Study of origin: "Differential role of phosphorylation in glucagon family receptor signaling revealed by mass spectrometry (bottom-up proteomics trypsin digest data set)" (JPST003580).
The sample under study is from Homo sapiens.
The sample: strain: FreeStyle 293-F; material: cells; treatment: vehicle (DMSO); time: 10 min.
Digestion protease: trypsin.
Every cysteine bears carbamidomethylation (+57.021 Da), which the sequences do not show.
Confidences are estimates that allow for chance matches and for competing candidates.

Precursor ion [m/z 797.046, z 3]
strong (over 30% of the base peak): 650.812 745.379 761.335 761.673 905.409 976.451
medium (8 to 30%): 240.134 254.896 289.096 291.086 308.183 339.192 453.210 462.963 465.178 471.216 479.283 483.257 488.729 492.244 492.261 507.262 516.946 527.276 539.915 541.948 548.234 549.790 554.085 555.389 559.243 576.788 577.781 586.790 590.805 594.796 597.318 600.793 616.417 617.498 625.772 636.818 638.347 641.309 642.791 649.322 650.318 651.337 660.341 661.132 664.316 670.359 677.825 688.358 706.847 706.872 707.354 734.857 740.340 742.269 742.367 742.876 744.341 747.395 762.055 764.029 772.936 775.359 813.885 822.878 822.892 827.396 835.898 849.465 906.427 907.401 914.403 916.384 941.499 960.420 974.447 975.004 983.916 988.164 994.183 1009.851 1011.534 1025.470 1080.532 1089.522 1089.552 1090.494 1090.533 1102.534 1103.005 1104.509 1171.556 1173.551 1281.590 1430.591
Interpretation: ALSAVHSPTFCQ[Deamidated]LACGQDGQLK
Confidence: 75%
Alternatives: ALSAVHSPTFCQLACGQDGQLK picked at isotope +1, probability 10%; something unlisted, probability 15%
Either deamidation, or the instrument picked a heavier isotope.
Organism: Homo sapiens
Observed mass: 2388.116 Da
Fragment ions, assuming the first: 688.358 is y6 | 745.379 is y7 | 905.409 is y8 | 453.210 is y8(2+) | 976.451 is y9 | 488.729 is y9(2+) | 1089.522 is y10 | 974.447 is y17(2+) | 1103.005 is y20(2+) | 1011.534 is b10 | 1171.556 is b11 | 650.812 is b12(2+) | 707.354 is b13(2+) | 742.876 is b14(2+) | 822.878 is b15(2+) | 670.359 is y6-H2O | 600.793 is y11-H2O(2+) | 813.885 is b15-H2O(2+) | 906.427 is b17-H2O(2+) | 289.096 is internal ACG